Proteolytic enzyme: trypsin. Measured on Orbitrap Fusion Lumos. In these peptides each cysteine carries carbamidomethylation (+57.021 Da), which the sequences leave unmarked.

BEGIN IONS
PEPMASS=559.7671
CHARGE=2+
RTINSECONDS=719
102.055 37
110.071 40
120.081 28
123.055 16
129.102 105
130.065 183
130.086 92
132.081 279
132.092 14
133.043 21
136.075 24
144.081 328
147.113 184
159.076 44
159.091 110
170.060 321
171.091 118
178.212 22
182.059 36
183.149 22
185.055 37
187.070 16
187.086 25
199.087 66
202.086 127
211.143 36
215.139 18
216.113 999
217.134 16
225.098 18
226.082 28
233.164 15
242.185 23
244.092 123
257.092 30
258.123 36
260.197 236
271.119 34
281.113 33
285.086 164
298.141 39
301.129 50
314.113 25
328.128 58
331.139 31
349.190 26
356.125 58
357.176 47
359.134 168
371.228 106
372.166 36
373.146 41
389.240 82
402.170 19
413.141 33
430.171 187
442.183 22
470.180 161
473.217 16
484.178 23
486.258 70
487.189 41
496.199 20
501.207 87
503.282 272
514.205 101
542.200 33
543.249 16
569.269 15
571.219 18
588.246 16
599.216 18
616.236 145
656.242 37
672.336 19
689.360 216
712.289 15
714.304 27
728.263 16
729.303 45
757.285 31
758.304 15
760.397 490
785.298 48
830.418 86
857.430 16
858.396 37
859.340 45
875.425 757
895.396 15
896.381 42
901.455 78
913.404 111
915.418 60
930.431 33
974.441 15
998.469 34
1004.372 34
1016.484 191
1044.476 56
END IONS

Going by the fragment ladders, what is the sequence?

For the precursor at m/z 559.7671 in charge state 2+, the neutral mass is 1117.520 Da.

y ions, from the C-terminus, starting at water plus a proton (19.018):
y1 147.113: +128.095 = K
y2 260.197: +113.084 = L/I
y3 389.240: +129.043 = E
y4 503.282: +114.042 = N
y5 689.360: +186.078 = W
Taking the last y ion from MH+ leaves 429.17 = a gap, not read here

The b series goes from the N-terminus, and its starting value is a proton (1.007):
b(n) 430.171: +429.164 = a gap, not read here
b(n) 859.340: +429.169 = a gap, not read here
Remaining mass between the last b ion and MH+ - H2O: 241.18 = a gap that may be K + L/I (this step gives no order)

Partial sequence: <gap 429.164>WNELK. L is written for L/I.

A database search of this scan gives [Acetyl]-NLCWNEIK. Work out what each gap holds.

[Acetyl]-NLC[Carbamidomethyl] accounts for the 429.164 gap (calc. 429.168).
Peptide mass: 1117.523 Da (calculated).

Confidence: confident
Peak annotations:
mz,ion
102.055,imm(E)
129.102,y1-H2O
130.086,y1-NH3
133.043,imm(C(cam))
147.113,y1
159.091,imm(W)
242.185,y2-H2O
260.197,y2
371.228,y3-H2O
389.240,y3
430.171,b3
486.258,y4-NH3
503.282,y4
672.336,y5-NH3
689.360,y5
712.289,b5-H2O
859.340,b6